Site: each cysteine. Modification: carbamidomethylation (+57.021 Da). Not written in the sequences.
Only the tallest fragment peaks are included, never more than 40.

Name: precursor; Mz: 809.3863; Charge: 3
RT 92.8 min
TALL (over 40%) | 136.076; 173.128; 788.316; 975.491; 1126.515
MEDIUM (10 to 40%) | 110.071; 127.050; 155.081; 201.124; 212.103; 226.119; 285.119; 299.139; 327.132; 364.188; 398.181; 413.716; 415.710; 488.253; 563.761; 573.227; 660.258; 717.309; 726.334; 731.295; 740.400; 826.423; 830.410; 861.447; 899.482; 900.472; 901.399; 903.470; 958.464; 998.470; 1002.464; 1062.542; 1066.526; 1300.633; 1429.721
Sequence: KVNEYLNNPPMPGALGASGSSGHE
Probability correct: 90%
Other possibilities: none found
Mods: none
Calculated monoisotopic mass: 2425.1332 Da
Cleavages seen: 9 of 23
Protein: Proteasomal ubiquitin receptor ADRM1 (ADRM1, Q16186)
Location: 123-146
Protein's organism: Homo sapiens
Residues whose order the peaks leave open: K1-N7, P9-M11, P12-A14, G19-G22, H23-E24
Identified fragments:
136.076 immonium Y
1126.515 y13
975.491 b8
788.316 y9
726.334 y16^2+
226.119 internal PGA
563.761 y13^2+
958.464 b8-NH3
660.258 y7
1300.633 b11
212.103 internal NP
488.253 b8^2+
285.119 y2
861.447 b7
901.399 y10
110.071 immonium H
573.227 y6
155.081 internal PG
731.295 y8

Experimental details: The sample was taken from Homo sapiens. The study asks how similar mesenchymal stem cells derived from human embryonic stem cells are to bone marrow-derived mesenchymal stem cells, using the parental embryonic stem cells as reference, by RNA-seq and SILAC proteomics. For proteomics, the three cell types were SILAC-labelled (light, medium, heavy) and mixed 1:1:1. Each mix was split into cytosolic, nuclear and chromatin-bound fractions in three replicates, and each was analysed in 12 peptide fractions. Conditions of this sample: material: cultured cells; method: SILAC triplex (light, medium, heavy), Q Exactive HCD DDA; mixed cell types: embryonic stem cells, embryonic stem cell-derived MSC, bone marrow-derived MSC; extract: cytosolic protein fraction; fraction: 5. The experiment used HCD for fragmentation.